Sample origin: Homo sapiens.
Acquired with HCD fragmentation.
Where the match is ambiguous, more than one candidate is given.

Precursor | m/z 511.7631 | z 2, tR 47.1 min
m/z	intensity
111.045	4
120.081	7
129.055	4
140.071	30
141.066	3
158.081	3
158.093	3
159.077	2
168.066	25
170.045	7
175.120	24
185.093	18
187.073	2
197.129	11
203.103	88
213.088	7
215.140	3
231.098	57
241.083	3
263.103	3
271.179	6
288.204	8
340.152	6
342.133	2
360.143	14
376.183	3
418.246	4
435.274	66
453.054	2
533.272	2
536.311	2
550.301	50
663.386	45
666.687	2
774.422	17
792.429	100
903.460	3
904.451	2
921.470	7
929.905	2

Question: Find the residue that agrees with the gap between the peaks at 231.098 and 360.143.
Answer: Observed difference: 129.045. Matching residue: glutamate (E). Residue mass: 129.043.

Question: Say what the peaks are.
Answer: imm. F 120.081, y1-NH3 158.093, y1 175.120, a2 203.103, b2-H2O 213.088, b2 231.098, internal DF 263.103, y2-NH3 271.179, y2 288.204, b3-H2O 342.133, b3 360.143, y3-NH3 418.246, y3 435.274, y4-NH3 533.272, y4 550.301, y5 663.386, y6-H2O 774.422, y6 792.429, y7-H2O 903.460, y7-NH3 904.451, y7 921.470

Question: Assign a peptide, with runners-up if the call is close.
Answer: TQ[+0.9840]EIDFLR (99%)

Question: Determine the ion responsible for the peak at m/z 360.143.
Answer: m/z 360.143 is assigned as b3, that is, the first 3 residues (TQE), charge 1+.

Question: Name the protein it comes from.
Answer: Putative keratin-87 protein (KRT87P, A6NCN2), residues 65 to 72.

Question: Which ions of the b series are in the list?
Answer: b2 and b3.

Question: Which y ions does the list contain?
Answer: y1, y2, y3, y4, y5, y6 and y7.